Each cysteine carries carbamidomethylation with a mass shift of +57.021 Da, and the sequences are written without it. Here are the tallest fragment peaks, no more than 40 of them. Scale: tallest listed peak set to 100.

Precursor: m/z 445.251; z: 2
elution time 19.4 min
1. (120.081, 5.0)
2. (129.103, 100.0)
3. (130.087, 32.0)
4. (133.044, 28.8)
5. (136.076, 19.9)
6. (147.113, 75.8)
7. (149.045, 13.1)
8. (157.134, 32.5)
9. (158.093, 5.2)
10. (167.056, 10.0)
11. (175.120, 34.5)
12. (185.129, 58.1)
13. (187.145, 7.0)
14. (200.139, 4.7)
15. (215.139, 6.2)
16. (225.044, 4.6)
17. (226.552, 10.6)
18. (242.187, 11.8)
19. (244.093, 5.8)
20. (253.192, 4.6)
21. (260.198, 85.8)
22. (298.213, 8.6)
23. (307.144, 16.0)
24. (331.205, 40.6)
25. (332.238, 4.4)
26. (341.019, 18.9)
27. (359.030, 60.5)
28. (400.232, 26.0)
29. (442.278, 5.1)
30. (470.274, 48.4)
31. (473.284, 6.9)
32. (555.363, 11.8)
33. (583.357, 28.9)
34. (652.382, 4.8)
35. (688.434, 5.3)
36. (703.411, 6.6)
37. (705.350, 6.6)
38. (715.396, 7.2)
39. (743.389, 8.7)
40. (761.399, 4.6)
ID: RALEICK, probability 95%
Modified residues: only the fixed ones
Chemical formula: C37H68N12O11S
Explained intensity: 41%
Backbone bonds with an ion: 3 of 6
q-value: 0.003
Protein's organism: Fervidobacterium pennivorans
Interpreted peaks: 129.103 (y1-H2O+), 147.113 (y1+), 470.274 (b4+), 130.087 (y1-NH3+), 583.357 (b5+), 133.044 (immonium C(cam)), 307.144 (y2+), 555.363 (a5+), 743.389 (b6+), 715.396 (a6+), 442.278 (a4+)

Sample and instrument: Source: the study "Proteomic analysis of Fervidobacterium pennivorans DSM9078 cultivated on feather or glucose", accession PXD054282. The biological material was derived from Fervidobacterium pennivorans DSM 9078. Conditions of this sample: strain: DSM 9078; genome: CP003260. Protease for the digest: trypsin. Measurements were performed with Orbitrap Exploris 480 as the instrument.